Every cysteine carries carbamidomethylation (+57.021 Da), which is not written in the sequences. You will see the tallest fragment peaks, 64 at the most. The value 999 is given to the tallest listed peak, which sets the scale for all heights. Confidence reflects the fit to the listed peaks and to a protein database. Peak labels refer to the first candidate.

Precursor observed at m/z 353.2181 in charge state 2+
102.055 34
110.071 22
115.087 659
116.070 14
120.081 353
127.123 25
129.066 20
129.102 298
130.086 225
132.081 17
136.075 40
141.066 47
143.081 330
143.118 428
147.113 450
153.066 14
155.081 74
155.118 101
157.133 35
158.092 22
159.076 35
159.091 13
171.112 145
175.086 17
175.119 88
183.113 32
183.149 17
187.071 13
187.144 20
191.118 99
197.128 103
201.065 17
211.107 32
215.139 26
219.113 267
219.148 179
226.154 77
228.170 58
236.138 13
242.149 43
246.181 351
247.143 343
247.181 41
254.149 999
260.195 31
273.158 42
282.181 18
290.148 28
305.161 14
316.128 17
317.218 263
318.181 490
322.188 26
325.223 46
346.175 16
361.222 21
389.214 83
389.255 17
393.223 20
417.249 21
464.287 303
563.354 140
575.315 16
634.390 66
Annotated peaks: a2 (115.087) | imm. F (120.081) | y1-H2O (129.102) | y1-NH3 (130.086) | b2 (143.081) | internal-AV-CO (143.118) | y1 (147.113) | internal-AV (171.112) | internal-FA-CO (191.118) | internal-FA (219.113) | internal-VF-CO (219.148) | y2-H2O (228.170) | b3 (242.149) | y2 (246.181) | internal-VF (247.143) | y5^2 (282.181) | y3 (317.218) | internal-AVF (318.181) | a4 (361.222) | b4 (389.214) | internal-VFAV (417.249) | y4 (464.287) | y5 (563.354) | y6 (634.390)
Proposed peptides: {"AAVFAVK": 0.98}
Modified residues: none
Chemical formula: C34H56N8O8
Monoisotopic mass: 704.4221 Da
Mass error: -0.7 ppm
Matched intensity: 71%
Cleavages seen: 6 of 6
Protein match: Methionine synthase (metH, P13009)
Protein positions: 191-197
Taxon: Escherichia coli

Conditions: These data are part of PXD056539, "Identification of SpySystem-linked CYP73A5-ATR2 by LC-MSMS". The specimen is from Escherichia coli. Recorded for this sample: strain: BL21(DE3); material: SDS-PAGE gel band of cell lysate; genotype: expression of SpyCatcher-CYP73A5 and ATR2-SpyTag heterodimer; treatment: IPTG induction 0.1 mM; time: 12 h after induction; medium: LB with kanamycin; extract: in-gel trypsin digest. The digesting enzyme was trypsin. The mass spectrometer was Q Exactive.